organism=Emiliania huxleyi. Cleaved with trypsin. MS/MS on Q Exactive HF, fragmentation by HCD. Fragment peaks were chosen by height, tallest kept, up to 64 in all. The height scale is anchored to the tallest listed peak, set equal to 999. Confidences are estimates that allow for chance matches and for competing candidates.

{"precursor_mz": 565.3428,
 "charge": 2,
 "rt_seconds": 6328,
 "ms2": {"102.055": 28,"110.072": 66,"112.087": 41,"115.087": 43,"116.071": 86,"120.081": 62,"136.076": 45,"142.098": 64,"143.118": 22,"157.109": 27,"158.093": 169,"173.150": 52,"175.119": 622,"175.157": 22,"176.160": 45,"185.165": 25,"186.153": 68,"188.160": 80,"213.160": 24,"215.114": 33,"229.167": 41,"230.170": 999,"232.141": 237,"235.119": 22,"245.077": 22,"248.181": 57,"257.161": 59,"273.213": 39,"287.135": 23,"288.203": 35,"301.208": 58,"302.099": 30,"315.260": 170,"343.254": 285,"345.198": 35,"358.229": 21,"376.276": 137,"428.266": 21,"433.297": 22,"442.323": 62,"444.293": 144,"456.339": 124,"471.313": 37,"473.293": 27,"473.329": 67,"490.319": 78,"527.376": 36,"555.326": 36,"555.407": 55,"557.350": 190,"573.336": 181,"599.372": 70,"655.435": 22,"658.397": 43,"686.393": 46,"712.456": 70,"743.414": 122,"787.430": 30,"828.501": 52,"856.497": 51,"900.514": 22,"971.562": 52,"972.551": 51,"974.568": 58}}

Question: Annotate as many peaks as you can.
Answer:
immonium E: 102.055
immonium R-NH3: 112.087
y1-H2O: 157.109
y1-NH3: 158.093
y1: 175.119
cleaved tag: 230.170
y2-NH3: 257.161
internal-DEG: 302.099
a1: 315.260
b1: 343.254
b2: 442.323
y4: 444.293
y5-H2O: 555.326
b3: 557.350
y5: 573.336
a4: 658.397
b4: 686.393
b5: 743.414
y7: 787.430
a6: 828.501
b6: 856.497

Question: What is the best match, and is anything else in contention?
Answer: {"(tmt)-LVDEGLVR": "very strong"}

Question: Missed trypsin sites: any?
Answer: No, none.

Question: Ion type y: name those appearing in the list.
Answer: y1, y4, y5 and y7.